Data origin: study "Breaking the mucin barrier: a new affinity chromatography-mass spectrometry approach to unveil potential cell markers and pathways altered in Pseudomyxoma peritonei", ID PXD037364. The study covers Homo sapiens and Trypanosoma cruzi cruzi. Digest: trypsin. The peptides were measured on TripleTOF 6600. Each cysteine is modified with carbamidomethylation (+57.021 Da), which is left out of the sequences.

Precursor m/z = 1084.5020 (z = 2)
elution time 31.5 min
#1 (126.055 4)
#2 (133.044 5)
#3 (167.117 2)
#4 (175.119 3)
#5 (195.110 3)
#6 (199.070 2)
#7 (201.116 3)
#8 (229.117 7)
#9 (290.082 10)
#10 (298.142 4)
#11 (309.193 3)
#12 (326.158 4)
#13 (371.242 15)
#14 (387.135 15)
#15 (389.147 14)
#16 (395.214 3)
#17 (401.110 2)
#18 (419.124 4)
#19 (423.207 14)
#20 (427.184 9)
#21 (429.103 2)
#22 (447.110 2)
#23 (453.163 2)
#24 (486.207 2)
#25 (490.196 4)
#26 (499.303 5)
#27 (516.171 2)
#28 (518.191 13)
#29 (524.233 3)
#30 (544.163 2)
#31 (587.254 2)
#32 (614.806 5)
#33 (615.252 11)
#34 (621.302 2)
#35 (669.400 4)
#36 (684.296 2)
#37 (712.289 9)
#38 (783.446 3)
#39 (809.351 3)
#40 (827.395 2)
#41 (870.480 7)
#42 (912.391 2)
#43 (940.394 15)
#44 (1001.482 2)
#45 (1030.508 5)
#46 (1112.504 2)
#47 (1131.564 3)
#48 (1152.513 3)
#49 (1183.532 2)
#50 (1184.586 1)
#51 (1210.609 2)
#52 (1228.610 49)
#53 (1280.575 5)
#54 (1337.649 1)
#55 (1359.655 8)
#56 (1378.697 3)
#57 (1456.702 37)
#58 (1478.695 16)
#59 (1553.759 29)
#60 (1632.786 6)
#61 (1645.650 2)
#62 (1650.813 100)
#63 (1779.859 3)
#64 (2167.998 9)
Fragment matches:
immonium C(cam): 133.044
y1+: 175.119
b2+: 229.117
int. EC: 290.082
y3+: 371.242
int. CEP: 387.135
b3+: 389.147
int. ECE-H2O: 401.110
int. ECE: 419.124
int. PPPM: 423.207
a4+: 490.196
y4+: 499.303
b4+: 518.191
a5+: 587.254
y11++: 614.806
b5+: 615.252
y6+: 669.400
b6+: 712.289
y7+: 783.446
b7+: 809.351
y8+: 870.480
a8+: 912.391
b8+: 940.394
y9+: 1030.508
y10+: 1131.564
y11-H2O+: 1210.609
y11+: 1228.610
y12+: 1359.655
y13+: 1456.702
y14+: 1553.759
y15-H2O+: 1632.786
y15+: 1650.813
y16+: 1779.859
precursor+: 2167.998
What it could be:
1) VECEPPPMPTCSNGLQPVR [secure, 99%]
Mods: only the fixed ones; Mass error: +1.6 ppm; Intensity explained: 82%; Cleavages seen: 15 of 18; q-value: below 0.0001; From protein: Mucin-2 (MUC2, Q02817); Order taken from the database: V1-E2, G14-L15, P17-V18